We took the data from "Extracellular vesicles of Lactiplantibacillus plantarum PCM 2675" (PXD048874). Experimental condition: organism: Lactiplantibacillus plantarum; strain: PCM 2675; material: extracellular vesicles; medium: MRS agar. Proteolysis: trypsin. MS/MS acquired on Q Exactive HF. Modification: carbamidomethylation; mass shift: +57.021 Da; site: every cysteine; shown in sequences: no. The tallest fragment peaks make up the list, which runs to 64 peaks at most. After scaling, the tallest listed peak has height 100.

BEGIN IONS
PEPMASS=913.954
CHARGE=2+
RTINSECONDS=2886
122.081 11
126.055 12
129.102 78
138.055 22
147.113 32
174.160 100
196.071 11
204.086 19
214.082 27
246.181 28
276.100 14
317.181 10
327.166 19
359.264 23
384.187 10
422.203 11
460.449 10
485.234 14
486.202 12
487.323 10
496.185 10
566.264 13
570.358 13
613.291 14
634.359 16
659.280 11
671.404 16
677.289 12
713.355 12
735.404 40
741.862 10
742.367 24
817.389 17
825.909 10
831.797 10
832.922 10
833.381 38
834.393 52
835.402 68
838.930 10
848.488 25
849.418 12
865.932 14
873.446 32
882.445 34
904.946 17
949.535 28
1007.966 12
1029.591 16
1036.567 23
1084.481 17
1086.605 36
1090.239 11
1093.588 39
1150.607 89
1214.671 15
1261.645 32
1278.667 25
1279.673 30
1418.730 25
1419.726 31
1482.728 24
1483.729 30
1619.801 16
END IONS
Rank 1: GSSLGM[Oxidation]QGGSTLTM[Oxidation]QLVK
ID confidence: high, 99%
Modifications: oxidation on M6 and oxidation on M14
Share of listed intensity explained: 58%
Cleavages seen: 14 of 17
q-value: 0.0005
Observed mass: 1825.893 Da
Residues the ladder does not order: G1-L4
Peak assignments: 147.113 = y1; 246.181 = y2; 359.264 = y3; 487.323 = y4; 634.359 = y5; 735.404 = y6; 848.488 = y7; 949.535 = y8; 1036.567 = y9; 1093.588 = y10; 1150.607 = y11; 1278.667 = y12; 713.355 = y13^2; 1482.728 = y14; 741.862 = y14^2; 677.289 = b7; 129.102 = y1-H2O; 570.358 = y5-CH4SO; 671.404 = y6-CH4SO; 1029.591 = y10-CH4SO; 1086.605 = y11-CH4SO; 1214.671 = y12-CH4SO; 1261.645 = y12-NH3; 1418.730 = y14-CH4SO; 832.922 = y16-H2O^2; 214.082 = b3-H2O; 327.166 = b4-H2O; 384.187 = b5-H2O; 485.234 = b6-CH4SO; 613.291 = b7-CH4SO; 659.280 = b7-H2O; 904.946 = prec-H2O^2; 1279.673 = y12 isotope; 1419.726 = y14-CH4SO isotope; 1483.729 = y14 isotope